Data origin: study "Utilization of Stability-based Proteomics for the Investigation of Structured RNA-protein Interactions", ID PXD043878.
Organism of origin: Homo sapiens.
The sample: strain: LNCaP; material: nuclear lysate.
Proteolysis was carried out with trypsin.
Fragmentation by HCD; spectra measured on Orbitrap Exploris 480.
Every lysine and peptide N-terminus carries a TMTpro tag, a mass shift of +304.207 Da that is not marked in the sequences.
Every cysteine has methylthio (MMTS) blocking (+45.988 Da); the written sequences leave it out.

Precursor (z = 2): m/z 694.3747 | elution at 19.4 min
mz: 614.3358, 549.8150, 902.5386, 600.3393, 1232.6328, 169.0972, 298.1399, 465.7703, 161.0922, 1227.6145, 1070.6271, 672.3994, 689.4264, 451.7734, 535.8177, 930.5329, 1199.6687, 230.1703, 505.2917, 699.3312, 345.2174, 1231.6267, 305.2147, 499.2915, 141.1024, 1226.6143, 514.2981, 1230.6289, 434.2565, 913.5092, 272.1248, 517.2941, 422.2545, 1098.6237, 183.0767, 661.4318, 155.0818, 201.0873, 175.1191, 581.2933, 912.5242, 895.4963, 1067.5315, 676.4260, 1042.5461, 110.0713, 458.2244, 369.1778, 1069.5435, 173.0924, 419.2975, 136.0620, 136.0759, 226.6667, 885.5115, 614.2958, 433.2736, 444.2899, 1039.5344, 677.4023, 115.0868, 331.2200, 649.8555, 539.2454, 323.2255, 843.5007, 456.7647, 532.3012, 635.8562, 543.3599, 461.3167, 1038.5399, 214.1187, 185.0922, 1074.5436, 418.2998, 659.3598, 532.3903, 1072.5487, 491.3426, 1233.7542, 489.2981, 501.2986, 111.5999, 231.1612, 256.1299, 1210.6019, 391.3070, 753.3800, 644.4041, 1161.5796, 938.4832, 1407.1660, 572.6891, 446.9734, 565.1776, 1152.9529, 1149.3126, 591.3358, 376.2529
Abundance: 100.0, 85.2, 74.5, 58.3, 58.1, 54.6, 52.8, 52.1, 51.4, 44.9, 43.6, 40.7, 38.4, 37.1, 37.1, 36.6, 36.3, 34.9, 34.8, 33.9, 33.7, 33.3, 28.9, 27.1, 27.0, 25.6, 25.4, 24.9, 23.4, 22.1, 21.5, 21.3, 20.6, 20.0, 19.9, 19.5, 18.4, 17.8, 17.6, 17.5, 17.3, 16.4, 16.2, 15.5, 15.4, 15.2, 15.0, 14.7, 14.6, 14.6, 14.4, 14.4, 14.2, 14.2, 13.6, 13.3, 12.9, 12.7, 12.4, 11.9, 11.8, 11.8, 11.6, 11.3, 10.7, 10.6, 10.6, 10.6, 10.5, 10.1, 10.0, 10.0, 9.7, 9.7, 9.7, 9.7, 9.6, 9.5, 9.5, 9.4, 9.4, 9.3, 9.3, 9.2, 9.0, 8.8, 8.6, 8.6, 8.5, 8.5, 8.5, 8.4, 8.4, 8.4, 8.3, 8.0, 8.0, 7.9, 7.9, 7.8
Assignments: 161.0922 [y2], 458.2244 [y5], 699.3312 [y8], 461.3167 [b1], 689.4264 [b3], 843.5007 [b5], 422.2545 [b5^2], 930.5329 [b6], 465.7703 [b6^2], 514.2981 [b7^2], 1098.6237 [b8], 549.8150 [b8^2], 614.3358 [b9^2], 649.8555 [b10^2], 272.1248 [y3-H2O], 543.3599 [b2-NH3], 672.3994 [b3-NH3], 912.5242 [b6-H2O], 913.5092 [b6-NH3], 456.7647 [b6-H2O^2], 505.2917 [b7-H2O^2], 532.3903 [a2], 661.4318 [a3], 902.5386 [a6], 1070.6271 [a8], 256.1299 [internal-SPA], 298.1399 [internal-PAE], 369.1778 [internal-PAEA], 539.2454 [internal-PGSPAE], 305.2147 [tag ion]
Assignment: RVEPGSPAEAA (99%)
Calculated mass: 1386.7428 Da
Explained intensity: 44%
Organism: Homo sapiens
Measured neutral mass: 1386.735 Da
Specificity: one end was not made by the enzyme
Order not fixed by the main ion series: V2-E3, P4-G5